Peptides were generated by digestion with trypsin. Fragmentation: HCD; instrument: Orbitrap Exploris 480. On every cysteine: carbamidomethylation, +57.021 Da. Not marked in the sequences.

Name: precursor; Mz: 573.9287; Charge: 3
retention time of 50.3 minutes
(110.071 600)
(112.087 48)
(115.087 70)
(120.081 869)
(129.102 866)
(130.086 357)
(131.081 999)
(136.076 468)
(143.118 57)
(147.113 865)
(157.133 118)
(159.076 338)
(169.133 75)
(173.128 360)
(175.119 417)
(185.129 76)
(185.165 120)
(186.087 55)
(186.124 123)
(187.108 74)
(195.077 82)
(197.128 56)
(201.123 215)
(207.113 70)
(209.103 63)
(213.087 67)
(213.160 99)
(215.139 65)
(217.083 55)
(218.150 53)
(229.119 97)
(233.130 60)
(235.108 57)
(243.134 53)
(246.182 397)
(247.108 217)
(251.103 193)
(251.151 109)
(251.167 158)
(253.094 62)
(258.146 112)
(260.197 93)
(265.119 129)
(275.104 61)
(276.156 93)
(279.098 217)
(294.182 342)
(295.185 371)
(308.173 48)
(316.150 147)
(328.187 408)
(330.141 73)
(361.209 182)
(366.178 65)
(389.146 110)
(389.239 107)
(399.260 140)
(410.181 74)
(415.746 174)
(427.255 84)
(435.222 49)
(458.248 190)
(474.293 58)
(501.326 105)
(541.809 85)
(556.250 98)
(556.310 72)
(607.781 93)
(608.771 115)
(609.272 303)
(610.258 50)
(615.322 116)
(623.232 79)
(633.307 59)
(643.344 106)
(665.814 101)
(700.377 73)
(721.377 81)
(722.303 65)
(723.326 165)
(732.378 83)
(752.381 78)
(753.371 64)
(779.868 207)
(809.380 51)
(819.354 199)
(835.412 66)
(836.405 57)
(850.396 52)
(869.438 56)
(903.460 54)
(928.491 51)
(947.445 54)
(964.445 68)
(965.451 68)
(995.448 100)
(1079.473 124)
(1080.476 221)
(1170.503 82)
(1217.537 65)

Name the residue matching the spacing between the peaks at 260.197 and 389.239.
Measured gap 129.042 versus residue mass 129.043: a match to glutamate (E).

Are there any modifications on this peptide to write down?
No, none.

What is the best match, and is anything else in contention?
EYNVTDEHVEDELK
Confidence: near certain

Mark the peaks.
129.102 (y1-H2O); 147.113 (y1); 110.071 (imm H); 136.076 (imm Y); 130.086 (y1-NH3); 316.150 (internal VTD); 265.119 (a2); 389.146 (b3-H2O); 389.239 (y3); 260.197 (y2); 607.781 (y10^2+); 732.378 (y6); 366.178 (internal EHV); 722.303 (b6); 275.104 (b2-H2O); 633.307 (y5); 869.438 (y7); 435.222 (y7^2+)